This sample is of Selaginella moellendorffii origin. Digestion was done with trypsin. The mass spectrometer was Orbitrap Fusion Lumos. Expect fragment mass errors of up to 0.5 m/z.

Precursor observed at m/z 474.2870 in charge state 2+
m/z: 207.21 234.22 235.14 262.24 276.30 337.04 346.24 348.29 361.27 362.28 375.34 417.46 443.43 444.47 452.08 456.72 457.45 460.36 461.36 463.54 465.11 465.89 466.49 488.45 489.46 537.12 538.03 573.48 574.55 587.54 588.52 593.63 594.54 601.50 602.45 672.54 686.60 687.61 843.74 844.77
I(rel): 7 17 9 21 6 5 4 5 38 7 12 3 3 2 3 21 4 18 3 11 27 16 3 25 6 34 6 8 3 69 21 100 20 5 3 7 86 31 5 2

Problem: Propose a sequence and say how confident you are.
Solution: NFVVLVTR
Assignment confidence: very high, 99%

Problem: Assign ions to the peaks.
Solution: 234.22 = a2, 262.24 = b2, 276.30 = y2, 361.27 = b3, 362.28 = b3 iso1, 375.34 = y3, 417.46 = y7++, 443.43 = b4-NH3, 460.36 = b4, 461.36 = b4 iso1, 488.45 = y4, 489.46 = y4 iso1, 573.48 = b5, 574.55 = b5 iso1, 587.54 = y5, 588.52 = y5 iso1, 672.54 = b6, 686.60 = y6, 687.61 = y6 iso1